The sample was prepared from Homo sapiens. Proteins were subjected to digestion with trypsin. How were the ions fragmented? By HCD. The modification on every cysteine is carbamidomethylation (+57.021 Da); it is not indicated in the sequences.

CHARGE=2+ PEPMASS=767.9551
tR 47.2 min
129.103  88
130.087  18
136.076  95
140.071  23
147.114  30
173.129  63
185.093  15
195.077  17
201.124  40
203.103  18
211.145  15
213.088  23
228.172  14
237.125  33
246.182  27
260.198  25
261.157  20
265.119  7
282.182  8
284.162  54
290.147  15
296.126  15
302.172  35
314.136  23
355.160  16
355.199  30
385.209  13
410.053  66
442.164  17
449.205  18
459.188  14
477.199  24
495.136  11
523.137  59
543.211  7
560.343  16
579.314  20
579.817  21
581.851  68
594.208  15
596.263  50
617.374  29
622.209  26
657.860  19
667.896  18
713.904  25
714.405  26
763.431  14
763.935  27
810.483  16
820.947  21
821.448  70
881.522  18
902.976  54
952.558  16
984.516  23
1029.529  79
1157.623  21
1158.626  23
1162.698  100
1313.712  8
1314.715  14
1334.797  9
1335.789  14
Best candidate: SITAPLAAHISLVNK
Probability: 0.99
PTMs: none
Molecular formula: C69H119N19O20
Calculated monoisotopic mass: 1533.8879 Da
Precursor mass error: +5.1 ppm
Explained intensity: 36%
Peaks accounted for:
m/z 129.10: y1-H2O
m/z 130.09: y1-NH3
m/z 147.11: y1
m/z 173.13: a2
m/z 201.12: b2
m/z 261.16: y2
m/z 282.18: APL internal
m/z 284.16: b3-H2O
m/z 302.17: b3
m/z 355.20: b4-H2O
m/z 560.34: y5
m/z 581.85: y11^2
m/z 617.37: y12^2
m/z 667.90: y13^2
m/z 810.48: y7
m/z 881.52: y8
m/z 952.56: y9
m/z 1162.70: y11